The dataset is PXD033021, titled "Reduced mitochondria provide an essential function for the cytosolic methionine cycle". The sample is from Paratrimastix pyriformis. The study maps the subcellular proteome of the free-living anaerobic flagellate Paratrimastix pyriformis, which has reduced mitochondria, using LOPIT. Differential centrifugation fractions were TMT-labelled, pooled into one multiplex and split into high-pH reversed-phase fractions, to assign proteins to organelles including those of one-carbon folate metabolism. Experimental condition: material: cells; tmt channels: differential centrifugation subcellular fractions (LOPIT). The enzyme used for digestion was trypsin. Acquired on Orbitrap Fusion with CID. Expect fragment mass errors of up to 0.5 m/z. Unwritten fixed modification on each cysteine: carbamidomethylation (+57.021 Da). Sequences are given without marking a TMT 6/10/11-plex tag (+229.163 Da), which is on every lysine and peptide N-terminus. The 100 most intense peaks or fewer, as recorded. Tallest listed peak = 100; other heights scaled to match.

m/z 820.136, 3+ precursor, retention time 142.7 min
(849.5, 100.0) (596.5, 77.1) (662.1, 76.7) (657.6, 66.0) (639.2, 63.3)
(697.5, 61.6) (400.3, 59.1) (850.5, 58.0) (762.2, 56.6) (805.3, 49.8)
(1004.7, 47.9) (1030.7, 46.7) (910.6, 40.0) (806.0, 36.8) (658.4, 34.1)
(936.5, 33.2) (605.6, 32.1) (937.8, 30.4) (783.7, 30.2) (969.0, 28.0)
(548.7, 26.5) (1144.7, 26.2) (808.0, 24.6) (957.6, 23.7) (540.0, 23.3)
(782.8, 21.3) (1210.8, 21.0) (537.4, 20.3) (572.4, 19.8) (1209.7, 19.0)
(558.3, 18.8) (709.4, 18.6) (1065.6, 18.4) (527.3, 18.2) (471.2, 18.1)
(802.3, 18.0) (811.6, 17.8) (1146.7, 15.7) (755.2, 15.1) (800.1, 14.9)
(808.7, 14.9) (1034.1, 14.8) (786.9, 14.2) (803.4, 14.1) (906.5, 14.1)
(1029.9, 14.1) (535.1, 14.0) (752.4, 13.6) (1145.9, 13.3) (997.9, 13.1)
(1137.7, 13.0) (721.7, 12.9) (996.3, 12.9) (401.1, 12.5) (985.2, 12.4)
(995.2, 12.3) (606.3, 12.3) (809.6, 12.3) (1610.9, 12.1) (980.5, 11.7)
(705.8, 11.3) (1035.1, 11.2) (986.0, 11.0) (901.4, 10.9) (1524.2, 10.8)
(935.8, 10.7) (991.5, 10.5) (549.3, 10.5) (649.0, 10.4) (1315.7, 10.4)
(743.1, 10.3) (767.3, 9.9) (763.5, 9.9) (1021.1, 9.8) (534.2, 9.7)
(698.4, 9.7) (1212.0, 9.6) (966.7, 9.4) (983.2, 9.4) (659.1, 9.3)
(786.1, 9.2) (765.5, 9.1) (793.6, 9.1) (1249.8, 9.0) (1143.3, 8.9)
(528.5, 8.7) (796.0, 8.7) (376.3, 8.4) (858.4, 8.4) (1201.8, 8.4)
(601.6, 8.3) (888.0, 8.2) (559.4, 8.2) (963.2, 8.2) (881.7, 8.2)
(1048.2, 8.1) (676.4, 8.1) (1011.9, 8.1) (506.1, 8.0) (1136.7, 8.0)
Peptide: LALPGADQTILAESPLPAAPGAR
Assignment confidence: very strong, 99%
Chemical formula: C107[13C]4H185N28[15N]O33; Share of listed intensity explained: 35%; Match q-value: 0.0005; Protein match: PNPLA domain-containing protein (PAPYR_2543, A0ABQ8UPK4); Taxon: Paratrimastix pyriformis; Order not shown by the fragments: L1-L3, P4-I10, P15-L16, P17-A18, P20-R23
Fragment assignments:
400.3	y4
471.2	y5
639.2	y7
849.5	y9
936.5	y10
1065.6	y11
1136.7	y12
1249.8	y13
966.7	y20++
527.3	b3
1209.7	b10
662.1	b11++
697.5	b12++
762.2	b13++
805.3	b14++
910.6	b16++
752.4	y8 or b6
401.1	y4 isotope
850.5	y9 isotope